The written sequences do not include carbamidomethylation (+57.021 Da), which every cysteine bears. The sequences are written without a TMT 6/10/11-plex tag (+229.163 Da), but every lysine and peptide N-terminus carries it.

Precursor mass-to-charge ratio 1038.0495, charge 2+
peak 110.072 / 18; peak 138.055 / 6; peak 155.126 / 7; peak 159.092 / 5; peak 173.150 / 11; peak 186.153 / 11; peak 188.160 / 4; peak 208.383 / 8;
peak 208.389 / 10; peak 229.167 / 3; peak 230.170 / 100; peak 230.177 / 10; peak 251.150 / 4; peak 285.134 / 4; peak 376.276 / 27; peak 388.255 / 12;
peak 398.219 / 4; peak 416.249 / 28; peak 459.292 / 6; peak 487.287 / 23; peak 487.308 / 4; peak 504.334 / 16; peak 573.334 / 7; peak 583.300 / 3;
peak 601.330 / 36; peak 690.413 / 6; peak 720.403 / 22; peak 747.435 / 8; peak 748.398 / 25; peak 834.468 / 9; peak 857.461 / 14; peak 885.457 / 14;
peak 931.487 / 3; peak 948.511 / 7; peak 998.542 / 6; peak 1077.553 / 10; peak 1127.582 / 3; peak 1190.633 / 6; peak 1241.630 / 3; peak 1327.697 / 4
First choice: WANFHLENSGWQK 99%
Mods: only the fixed ones | Formula: C91[13C]8H141N23[15N]2O24 | Error: +2.6 ppm | Intensity explained: 85% | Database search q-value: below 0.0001 | From protein: Plastin-3 (PLS3, P13797) | Location: 276-288 | Neutral mass: 2074.084 Da | Order taken from the database: none
Fragment ions:
m/z 110.072: H immonium
m/z 159.092: W immonium
m/z 230.170: whole tag
m/z 251.150: internal-HL
m/z 285.134: internal-FH
m/z 376.276: y1
m/z 388.255: a1
m/z 398.219: internal-FHL
m/z 416.249: b1
m/z 459.292: a2
m/z 487.287: b2
m/z 487.308: y2-NH3
m/z 504.334: y2
m/z 573.334: a3
m/z 601.330: b3
m/z 690.413: y3
m/z 720.403: a4
m/z 747.435: y4
m/z 748.398: b4
m/z 834.468: y5
m/z 857.461: a5
m/z 885.457: b5
m/z 931.487: y6-NH3
m/z 948.511: y6
m/z 998.542: b6
m/z 1077.553: y7
m/z 1127.582: b7
m/z 1190.633: y8
m/z 1241.630: b8
m/z 1327.697: y9

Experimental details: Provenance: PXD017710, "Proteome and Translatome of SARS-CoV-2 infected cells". The analysed material came from Homo sapiens. Conditions of this sample: run type: fraction series; material: cells; fraction: 7. Peptides were produced with trypsin as the protease. Spectra were acquired by HCD fragmentation; the instrument was Q Exactive HF.